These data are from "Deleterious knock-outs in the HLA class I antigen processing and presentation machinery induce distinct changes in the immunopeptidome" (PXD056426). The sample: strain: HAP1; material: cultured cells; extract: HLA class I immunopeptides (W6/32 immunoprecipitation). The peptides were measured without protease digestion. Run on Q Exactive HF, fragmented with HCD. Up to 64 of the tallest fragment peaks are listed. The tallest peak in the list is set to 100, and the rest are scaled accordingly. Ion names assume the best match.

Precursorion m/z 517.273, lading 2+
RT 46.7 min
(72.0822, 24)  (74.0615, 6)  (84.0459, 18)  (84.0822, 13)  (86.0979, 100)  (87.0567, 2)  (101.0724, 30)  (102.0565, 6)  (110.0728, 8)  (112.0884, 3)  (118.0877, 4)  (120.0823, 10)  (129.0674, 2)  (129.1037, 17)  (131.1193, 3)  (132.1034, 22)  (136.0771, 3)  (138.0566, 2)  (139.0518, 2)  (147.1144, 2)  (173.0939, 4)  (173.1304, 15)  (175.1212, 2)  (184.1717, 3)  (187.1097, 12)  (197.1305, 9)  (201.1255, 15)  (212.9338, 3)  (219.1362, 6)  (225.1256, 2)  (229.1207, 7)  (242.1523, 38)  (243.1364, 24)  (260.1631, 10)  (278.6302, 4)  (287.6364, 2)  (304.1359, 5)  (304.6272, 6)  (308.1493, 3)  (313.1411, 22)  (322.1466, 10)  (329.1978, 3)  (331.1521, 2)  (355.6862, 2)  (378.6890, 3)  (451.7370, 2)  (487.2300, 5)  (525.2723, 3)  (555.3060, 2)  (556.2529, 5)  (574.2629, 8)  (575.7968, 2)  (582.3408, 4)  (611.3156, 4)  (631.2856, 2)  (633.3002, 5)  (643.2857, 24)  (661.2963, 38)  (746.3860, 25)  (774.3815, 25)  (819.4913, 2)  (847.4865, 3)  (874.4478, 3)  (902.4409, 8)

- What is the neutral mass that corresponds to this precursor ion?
  In daltons, 1032.531, from (m/z − 1.00728) × 2.

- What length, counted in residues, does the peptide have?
  Residue count: 9.

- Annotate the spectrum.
  86.0979 immonium L/I, 242.1523 y2-H2O, 661.2963 b6, 101.0724 immonium Q, 774.3815 b7, 746.3860 a7, 643.2857 b6-H2O, 243.1364 y2-NH3, 132.1034 y1, 84.0459 immonium E-H2O, 201.1255 internal-SL, 173.1304 internal-SL-CO, 260.1631 y2, 322.1466 b6-H2O²⁺, 902.4409 b8, 574.2629 b5, 102.0565 immonium E, 487.2300 b4, 633.3002 a6, 556.2529 b5-H2O, 278.6302 b5-H2O²⁺, 874.4478 a8, 378.6890 b7-H2O²⁺, 112.0884 immonium R-NH3, 87.0567 immonium N, 331.1521 b6²⁺, 287.6364 b5²⁺

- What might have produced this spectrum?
  RESNSSLQL
ID confidence: 0.99

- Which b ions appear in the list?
  b4, b5, b6, b7 and b8.

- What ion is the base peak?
  m/z 86.0979 corresponds to immonium L/I, i.e. the immonium ion of leucine or isoleucine.